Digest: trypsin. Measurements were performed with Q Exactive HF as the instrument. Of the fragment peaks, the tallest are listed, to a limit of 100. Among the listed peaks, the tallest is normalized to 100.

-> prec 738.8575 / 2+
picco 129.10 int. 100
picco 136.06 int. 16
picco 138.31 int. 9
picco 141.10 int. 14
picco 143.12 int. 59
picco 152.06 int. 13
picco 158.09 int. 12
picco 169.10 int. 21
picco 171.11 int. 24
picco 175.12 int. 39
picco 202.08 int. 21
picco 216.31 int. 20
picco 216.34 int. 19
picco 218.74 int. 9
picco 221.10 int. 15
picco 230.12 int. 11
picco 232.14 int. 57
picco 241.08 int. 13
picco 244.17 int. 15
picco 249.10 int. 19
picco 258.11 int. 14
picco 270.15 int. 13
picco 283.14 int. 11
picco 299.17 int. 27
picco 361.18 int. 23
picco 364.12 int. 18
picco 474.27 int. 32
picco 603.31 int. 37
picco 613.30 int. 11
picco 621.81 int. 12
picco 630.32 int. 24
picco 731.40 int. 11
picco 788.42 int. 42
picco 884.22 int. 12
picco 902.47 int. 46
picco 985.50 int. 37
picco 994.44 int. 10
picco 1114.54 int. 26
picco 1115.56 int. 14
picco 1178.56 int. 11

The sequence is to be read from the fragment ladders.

The precursor at m/z 738.8575 with charge 2+ has a neutral mass of 1475.700 Da.

y ladder as read from the C-terminus, with water plus a proton (19.018) as the base:
y1 175.12: +156.10 = R
y2 232.14: +57.02 = G
y3 361.18: +129.04 = E
y4 474.27: +113.09 = L/I
y5 603.31: +129.04 = E
y6 731.40: +128.09 = K
y7 788.42: +57.02 = G
y8 902.47: +114.05 = N
y10 1178.56: +276.09 = perhaps E + M(+15.99) (order unknown)
Last y ion to MH+: 298.15 = a gap, not read here

b series, N-terminal end first, starting from the mass of a proton (1.007):
b2 171.11: +170.10 = perhaps A + V, or G + L/I (order unknown)
b3 299.17: +128.06 = Q

These singly charged ions give only part of the sequence: {170.10}Q{276.09}NGKELEGR. L = Leu or Ile.

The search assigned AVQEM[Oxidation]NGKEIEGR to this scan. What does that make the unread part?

AV weighs 170.106, for the gap of 170.10.
EM[Oxidation] weighs 276.078, for the gap of 276.09.
Its calculated mass is 1475.704 Da, and the precursor gives 1475.700.

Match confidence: 0.99
Peak labels: 143.12 [a2], 232.14 [y2], 902.47 [y8], 788.42 [y7], 175.12 [y1], 603.31 [y5], 474.27 [y4], 299.17 [b3], 171.11 [b2], 361.18 [y3], 258.11 [int(QE)], 158.09 [y1-NH3], 731.40 [y6], 230.12 [int(QE-CO)], 1178.56 [y10]